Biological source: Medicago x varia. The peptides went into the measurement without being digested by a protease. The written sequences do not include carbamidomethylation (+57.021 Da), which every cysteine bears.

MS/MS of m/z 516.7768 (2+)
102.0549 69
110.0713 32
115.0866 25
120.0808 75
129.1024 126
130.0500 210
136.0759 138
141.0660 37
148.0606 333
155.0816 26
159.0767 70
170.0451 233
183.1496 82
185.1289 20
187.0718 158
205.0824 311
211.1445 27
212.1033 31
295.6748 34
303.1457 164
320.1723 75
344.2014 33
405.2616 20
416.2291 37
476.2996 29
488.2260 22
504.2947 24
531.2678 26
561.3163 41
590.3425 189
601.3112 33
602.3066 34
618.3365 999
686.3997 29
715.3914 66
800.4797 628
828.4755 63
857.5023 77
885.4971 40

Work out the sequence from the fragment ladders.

Precursor record: m/z 516.7768 | charge 2+ | neutral mass 1031.539 Da.

From a start of one proton (1.007), the b ions read from the N-terminal end:
b2 320.1723: +319.1650 = a gap that fits R + Y (order open)
b4 504.2947: +184.1224 = a gap that fits A + L/I (order open)
b5 561.3163: +57.0216 = G
b6 618.3365: +57.0202 = G
b7 715.3914: +97.0549 = P
b8 828.4755: +113.0841 = L/I
b9 885.4971: +57.0216 = G
Gap from the last b ion to MH+ - H2O: 129.04 = E

Together the steps give [319.1650 Da][184.1224 Da]GGPLGE, with each open stretch written as its mass. Mass does not tell L from I, so L stands for either.

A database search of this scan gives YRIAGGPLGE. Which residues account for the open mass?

319.1650 = YR (calculated 319.164)
184.1224 = IA (calculated 184.121)
Whole peptide: calculated 1031.540 Da, measured 1031.539.

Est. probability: 0.99
Peaks accounted for:
- 102.0549: imm(E)
- 130.0500: y1-18
- 136.0759: imm(Y)
- 148.0606: y1
- 155.0816: internal GP
- 183.1496: internal PL-28
- 185.1289: internal IA
- 187.0718: y2-18
- 205.0824: y2
- 211.1445: internal PL
- 212.1033: internal GGP
- 303.1457: b2-17
- 320.1723: b2
- 405.2616: a3
- 416.2291: b3-17
- 476.2996: a4
- 504.2947: b4
- 561.3163: b5
- 590.3425: a6
- 601.3112: b6-17
- 618.3365: b6
- 715.3914: b7
- 800.4797: a8
- 828.4755: b8
- 857.5023: a9
- 885.4971: b9